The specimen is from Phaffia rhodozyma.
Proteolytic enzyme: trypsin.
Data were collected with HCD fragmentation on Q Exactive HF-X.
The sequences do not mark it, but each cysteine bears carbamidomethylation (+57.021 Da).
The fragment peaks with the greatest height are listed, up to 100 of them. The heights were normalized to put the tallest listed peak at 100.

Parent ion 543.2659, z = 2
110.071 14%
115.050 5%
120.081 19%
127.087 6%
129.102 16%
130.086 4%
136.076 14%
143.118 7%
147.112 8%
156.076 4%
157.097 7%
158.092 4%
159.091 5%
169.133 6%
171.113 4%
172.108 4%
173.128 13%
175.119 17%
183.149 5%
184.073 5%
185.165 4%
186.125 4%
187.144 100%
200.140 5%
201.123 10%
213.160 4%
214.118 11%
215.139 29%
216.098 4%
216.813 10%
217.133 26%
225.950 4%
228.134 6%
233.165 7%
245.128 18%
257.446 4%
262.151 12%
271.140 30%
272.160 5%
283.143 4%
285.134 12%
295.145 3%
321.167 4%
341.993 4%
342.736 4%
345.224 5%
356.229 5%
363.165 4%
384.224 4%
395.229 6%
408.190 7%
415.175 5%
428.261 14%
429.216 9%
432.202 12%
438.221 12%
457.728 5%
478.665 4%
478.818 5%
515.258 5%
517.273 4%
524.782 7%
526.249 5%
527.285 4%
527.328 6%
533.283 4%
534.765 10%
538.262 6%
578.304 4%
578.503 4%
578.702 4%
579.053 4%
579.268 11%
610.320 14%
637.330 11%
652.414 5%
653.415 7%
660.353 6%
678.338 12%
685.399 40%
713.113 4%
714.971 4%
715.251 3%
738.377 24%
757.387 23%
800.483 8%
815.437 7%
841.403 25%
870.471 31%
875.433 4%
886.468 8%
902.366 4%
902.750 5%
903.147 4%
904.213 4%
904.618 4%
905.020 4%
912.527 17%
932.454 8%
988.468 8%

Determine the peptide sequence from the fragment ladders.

The neutral mass calculated from the precursor m/z 543.2659 and charge 2+ is 1084.517 Da.

y ladder, starting at 19.018 for water plus a proton, read from the C-terminus:
y1 175.119: +156.101 = R
y3 432.202: +257.083 = perhaps C(+57.02) + P, or E + Q (order unknown)
y4 579.268: +147.066 = F
y5 678.338: +99.070 = V
y6 841.403: +163.065 = Y
y7 988.468: +147.065 = F
From: last y ion; to: whole peptide (MH+); difference: 97.06 = P

From a start of one proton (1.007), the b ions read from the N-terminal end:
b2 245.128: +244.121 = perhaps F + P, or L/I + M (order unknown)
b3 408.190: +163.062 = Y

From these steps alone: PFYVF[257.083]R.

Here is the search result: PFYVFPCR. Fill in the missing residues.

Gap 257.083 -> PC(cam) (257.083)
Its calculated mass is 1084.516 Da, and the precursor gives 1084.517.

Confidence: 99%
What each peak is:
175.119 y1
432.202 y3
579.268 y4
678.338 y5
841.403 y6
988.468 y7
245.128 b2
408.190 b3
158.092 y1-NH3
415.175 y3-NH3
217.133 a2
120.081 F immonium
136.076 Y immonium